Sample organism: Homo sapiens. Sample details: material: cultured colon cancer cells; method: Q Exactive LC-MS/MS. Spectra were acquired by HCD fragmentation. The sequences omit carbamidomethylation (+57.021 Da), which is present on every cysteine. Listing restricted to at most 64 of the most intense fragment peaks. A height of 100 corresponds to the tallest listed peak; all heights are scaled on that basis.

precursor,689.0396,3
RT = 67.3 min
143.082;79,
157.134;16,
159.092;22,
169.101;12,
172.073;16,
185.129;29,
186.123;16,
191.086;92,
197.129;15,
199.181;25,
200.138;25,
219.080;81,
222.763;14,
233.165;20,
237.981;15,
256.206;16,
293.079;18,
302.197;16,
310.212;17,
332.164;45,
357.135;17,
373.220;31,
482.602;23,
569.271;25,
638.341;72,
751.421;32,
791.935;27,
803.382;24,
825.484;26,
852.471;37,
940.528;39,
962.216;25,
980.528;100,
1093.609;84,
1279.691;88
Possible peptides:
- SMLALGNVWLQTLHQPTR 0.99
Modifications: none; Molecular formula: C92H149N27O25S; Calculated monoisotopic mass: 2064.0939 Da; Backbone bonds with an ion: 9 of 17; Protein: RNA polymerase-associated protein CTR9 homolog (CTR9, Q6PD62); Protein's organism: Homo sapiens; Precursor neutral mass: 2064.097 Da; Order taken from the database: S1-M2, A4-V8, H14-Q15, P16-R18
Peaks accounted for: 157.13 [int. LA-CO], 159.09 [immonium W], 172.07 [int. GN], 185.13 [int. LA], 191.09 [a2], 219.08 [b2], 332.16 [b3], 373.22 [y3], 638.34 [y5], 751.42 [y6], 852.47 [y7], 980.53 [y8], 1093.61 [y9], 1279.69 [y10]